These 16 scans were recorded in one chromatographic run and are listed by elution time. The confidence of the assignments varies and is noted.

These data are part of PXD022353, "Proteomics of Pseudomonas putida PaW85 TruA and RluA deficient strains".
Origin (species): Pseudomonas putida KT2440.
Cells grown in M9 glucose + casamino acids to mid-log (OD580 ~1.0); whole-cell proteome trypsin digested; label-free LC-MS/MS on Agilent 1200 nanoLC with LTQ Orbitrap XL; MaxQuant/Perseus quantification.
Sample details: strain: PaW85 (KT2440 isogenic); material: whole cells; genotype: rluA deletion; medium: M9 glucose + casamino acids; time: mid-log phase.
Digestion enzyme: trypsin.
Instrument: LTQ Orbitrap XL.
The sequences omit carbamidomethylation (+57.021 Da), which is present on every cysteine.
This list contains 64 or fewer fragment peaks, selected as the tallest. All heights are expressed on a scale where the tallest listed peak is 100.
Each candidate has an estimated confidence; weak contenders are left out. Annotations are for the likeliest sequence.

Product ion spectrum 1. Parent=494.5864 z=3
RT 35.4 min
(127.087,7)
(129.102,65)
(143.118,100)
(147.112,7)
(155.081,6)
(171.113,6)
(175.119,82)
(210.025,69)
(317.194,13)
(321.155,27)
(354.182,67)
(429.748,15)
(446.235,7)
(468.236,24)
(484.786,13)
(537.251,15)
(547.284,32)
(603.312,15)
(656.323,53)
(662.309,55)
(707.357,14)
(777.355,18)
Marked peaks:
175.119  y1
317.194  y3
446.235  y4
547.284  y5
662.309  y6
656.323  y11++
171.113  b2
707.357  b6
354.182  b6++
468.236  b8++
143.118  a2
537.251  internal-QRHD
Best hit: AVQRHDIDTEAAR
Confidence: very high

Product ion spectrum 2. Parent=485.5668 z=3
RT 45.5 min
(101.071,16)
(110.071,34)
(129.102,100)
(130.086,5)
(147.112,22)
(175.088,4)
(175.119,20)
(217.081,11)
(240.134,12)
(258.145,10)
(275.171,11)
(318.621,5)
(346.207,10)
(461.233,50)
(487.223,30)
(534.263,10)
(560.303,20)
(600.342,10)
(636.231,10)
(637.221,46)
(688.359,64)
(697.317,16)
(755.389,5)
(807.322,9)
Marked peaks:
147.112  y1
275.171  y2
346.207  y3
461.233  y4
560.303  y5
688.359  y7
129.102  y1-H2O
130.086  y1-NH3
258.145  y2-NH3
636.231  b6-H2O
637.221  b6-NH3
318.621  b6-H2O++
807.322  b8-NH3
101.071  a1
217.081  internal-SE
110.071  imm H
Best hit: QGDHSEIGAVDAQK
Confidence: moderate
Close rivals: QGDHSELGAVDAQK (very low)
I/L variants: identical fragment masses.

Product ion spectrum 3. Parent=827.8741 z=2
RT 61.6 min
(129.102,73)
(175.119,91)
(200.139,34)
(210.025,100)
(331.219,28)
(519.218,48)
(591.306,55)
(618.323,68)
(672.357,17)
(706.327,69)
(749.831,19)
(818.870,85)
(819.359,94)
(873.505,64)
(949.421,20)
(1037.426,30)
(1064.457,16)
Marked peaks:
175.119  y1
331.219  y2
591.306  y4
706.327  y5
1037.426  y8
519.218  y8++
749.831  y12++
618.323  b6
949.421  b9
1064.457  b10
129.102  a2
200.139  a3
818.870  prec-H2O++
819.359  prec-NH3++
Best hit: GVAKFDSEDDMERR
Confidence: high

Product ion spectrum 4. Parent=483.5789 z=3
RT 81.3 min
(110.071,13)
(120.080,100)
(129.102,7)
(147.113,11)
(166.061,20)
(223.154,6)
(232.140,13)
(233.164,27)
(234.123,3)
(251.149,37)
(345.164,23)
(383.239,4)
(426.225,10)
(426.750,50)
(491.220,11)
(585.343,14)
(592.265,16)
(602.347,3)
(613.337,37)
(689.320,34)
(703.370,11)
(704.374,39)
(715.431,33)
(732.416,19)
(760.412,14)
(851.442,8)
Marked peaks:
232.140  y2
491.220  y5
592.265  y6
689.320  y7
345.164  y7++
613.337  b7
760.412  b8
585.343  a7
732.416  a8
120.080  imm F
Best hit: GRAGTGLFPTGSDGR
Confidence: high

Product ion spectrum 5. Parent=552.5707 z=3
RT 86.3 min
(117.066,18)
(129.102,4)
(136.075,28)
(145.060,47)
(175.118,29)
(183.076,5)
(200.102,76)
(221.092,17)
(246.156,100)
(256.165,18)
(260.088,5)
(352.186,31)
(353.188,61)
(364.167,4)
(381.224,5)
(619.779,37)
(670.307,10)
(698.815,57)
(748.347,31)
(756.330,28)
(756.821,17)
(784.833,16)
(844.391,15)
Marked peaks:
175.118  y1
246.156  y2
619.779  y9++
670.307  y10++
698.815  y11++
756.330  y12++
784.833  y13++
145.060  b2
260.088  b3
117.066  a2
136.075  imm Y
Best hit: SGDGTYNEWERDAR
Confidence: very high

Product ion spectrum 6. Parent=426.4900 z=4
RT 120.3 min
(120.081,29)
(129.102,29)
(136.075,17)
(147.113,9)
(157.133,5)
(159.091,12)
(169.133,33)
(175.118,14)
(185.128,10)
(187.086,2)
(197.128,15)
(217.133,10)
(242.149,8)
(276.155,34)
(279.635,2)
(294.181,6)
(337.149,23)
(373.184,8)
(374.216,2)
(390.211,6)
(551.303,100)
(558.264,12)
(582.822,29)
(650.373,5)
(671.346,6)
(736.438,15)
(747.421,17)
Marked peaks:
175.118  y1
551.303  y5
276.155  y5++
650.373  y6
747.421  y7
374.216  y7++
373.184  b3
558.264  b5
671.346  b6
217.133  a2
157.133  internal-LA-CO
169.133  internal-PV-CO
185.128  internal-LA
197.128  internal-PV
294.181  internal-PVP
120.081  imm F
Best hit: PFQQGLLATPVPAHAR
Confidence: high

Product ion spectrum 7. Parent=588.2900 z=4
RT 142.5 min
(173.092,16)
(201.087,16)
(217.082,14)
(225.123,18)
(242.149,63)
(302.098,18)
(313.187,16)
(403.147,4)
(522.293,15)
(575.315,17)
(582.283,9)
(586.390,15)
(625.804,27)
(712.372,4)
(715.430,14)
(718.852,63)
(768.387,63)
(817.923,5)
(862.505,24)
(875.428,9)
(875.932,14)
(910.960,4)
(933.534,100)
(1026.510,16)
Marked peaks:
575.315  y5
712.372  y6
1026.510  y9
582.283  y10++
625.804  y11++
718.852  y13++
768.387  y14++
817.923  y15++
875.428  y16++
910.960  y17++
201.087  b2
173.092  a2
217.082  internal-TD
302.098  internal-DAD
403.147  internal-TDAD
875.932  y16++ M+1
Best hit: EALTDADVVSVSHGAWHGELTR
Confidence: very high

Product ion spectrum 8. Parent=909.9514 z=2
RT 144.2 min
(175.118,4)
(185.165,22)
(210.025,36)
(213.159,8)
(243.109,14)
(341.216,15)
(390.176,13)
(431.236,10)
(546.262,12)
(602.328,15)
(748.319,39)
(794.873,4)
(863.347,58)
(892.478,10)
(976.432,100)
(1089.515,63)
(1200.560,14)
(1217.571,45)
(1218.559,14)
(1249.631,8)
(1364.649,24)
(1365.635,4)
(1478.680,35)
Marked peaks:
175.118  y1
431.236  y3
546.262  y4
748.319  y6
863.347  y7
976.432  y8
1089.515  y9
1217.571  y10
1364.649  y11
1478.680  y12
213.159  b2
341.216  b3
602.328  b5
794.873  y13-H2O++
185.165  a2
243.109  internal-QN
390.176  internal-QNF
Best hit: LVQNFQILDSDDQQR
Confidence: very high

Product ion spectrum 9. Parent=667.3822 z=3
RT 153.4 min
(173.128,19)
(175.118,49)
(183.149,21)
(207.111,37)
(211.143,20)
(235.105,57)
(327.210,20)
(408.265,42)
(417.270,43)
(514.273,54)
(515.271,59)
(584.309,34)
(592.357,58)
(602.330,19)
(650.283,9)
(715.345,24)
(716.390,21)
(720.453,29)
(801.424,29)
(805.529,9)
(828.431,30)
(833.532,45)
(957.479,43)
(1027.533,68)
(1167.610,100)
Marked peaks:
175.118  y1
515.271  y4
715.345  y6
828.431  y7
957.479  y8
1167.610  y10
584.309  y10++
327.210  b3
592.357  b6
720.453  b7
833.532  b8
417.270  b8++
408.265  b8-H2O++
183.149  internal-LP-CO
211.143  internal-LP
Best hit: RAVPPAKLPLELAEPGWR
Confidence: very high

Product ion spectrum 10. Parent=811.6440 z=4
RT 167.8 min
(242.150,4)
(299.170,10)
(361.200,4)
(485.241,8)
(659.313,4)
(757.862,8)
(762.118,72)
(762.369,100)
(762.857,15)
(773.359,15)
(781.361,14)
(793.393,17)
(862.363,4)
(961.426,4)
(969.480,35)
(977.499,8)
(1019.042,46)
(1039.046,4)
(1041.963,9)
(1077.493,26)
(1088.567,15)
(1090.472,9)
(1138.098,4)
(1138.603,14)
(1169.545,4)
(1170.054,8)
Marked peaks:
361.200  y2
862.363  y6
961.426  y7
1090.472  y8
781.361  y14++
1041.963  y18++
1077.493  y19++
1169.545  y21++
762.118  y28++++
977.499  b10
762.369  y28++++ M+1
1170.054  y21++ M+1
Best hit: TPHGTDALLAIADDYKGGGATKEVENEEWR
Confidence: high

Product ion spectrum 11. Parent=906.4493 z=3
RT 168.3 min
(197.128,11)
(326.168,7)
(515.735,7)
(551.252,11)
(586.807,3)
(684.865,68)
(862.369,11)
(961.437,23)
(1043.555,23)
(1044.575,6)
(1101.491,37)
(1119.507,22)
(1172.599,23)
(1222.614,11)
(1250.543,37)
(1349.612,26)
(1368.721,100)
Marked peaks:
1043.555  y11
1172.599  y12
586.807  y12++
1368.721  y14
684.865  y14++
862.369  b7
961.437  b8
1119.507  b10
1250.543  b11
1349.612  b12
515.735  b9-H2O++
1101.491  b10-H2O
551.252  b10-H2O++
197.128  internal-VP
326.168  internal-PVE
Best hit: EFTHFEAVSAMVPVEGGGYHAAIAVK
Confidence: high

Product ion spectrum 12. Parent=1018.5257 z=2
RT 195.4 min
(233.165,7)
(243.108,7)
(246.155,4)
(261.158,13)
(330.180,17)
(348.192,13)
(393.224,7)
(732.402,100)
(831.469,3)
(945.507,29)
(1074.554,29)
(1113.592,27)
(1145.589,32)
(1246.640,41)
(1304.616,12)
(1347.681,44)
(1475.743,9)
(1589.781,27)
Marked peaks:
246.155  y2
393.224  y3
732.402  y6
831.469  y7
945.507  y8
1074.554  y9
1145.589  y10
1246.640  y11
1347.681  y12
1475.743  y13
1589.781  y14
261.158  b2
348.192  b3
330.180  b3-H2O
233.165  a2
243.108  internal-NQ
Best hit: LFSVNQTTAENVPELFAR
Confidence: high
Close rivals: IFSVNQTTAENVPELFAR (very low)
I/L variants: identical fragment masses.

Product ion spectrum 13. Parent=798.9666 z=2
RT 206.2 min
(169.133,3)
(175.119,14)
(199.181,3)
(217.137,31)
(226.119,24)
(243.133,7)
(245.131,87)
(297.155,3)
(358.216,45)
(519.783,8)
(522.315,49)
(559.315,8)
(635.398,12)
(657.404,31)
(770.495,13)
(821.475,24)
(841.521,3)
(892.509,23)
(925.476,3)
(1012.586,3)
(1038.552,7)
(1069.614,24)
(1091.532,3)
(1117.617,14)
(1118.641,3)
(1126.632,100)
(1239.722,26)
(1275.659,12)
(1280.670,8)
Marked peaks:
175.119  y1
657.404  y6
770.495  y7
841.521  y8
1012.586  y10
1069.614  y11
1126.632  y12
1239.722  y13
245.131  b2
358.216  b3
217.137  a2
Best hit: LMLLGGGNALGQALIR
Confidence: very high

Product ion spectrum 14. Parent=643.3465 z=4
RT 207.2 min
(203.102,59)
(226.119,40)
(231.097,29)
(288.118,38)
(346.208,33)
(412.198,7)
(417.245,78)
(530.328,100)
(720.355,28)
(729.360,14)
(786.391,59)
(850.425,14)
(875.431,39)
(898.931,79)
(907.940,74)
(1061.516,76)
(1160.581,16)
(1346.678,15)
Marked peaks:
346.208  y4
417.245  y5
530.328  y6
729.360  b12++
850.425  b14++
907.940  b15++
288.118  b4-H2O++
720.355  b12-H2O++
898.931  b15-H2O++
Best hit: EYYHQLIARPADLEDILLAGAAK
Confidence: high

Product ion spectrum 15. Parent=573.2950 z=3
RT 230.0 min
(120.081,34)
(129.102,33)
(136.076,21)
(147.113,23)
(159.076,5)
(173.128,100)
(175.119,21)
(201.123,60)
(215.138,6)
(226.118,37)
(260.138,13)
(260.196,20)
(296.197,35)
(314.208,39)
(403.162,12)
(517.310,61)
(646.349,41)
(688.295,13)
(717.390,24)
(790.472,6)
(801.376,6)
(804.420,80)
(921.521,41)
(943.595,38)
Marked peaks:
175.119  y1
517.310  y5
646.349  y6
717.390  y7
804.420  y8
403.162  b3
688.295  b6
801.376  b7
260.138  a2
296.197  internal-IIS-H2O
314.208  internal-IIS
Best hit: TWDLGDIISAEGTLAR
Confidence: very high

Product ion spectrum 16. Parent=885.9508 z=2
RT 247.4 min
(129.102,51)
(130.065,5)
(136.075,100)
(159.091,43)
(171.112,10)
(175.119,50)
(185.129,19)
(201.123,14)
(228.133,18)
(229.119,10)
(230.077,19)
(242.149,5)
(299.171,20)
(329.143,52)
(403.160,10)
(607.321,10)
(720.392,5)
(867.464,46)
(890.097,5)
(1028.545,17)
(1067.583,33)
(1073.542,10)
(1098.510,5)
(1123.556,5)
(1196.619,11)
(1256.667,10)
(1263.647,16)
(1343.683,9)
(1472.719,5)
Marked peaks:
607.321  y5
720.392  y6
867.464  y7
1067.583  y9
1196.619  y10
1343.683  y11
1472.719  y12
171.112  b2
299.171  b3
129.102  y1-H2O
329.143  internal-AQE
Best hit: VAQEFESLFISEMLK
Confidence: very high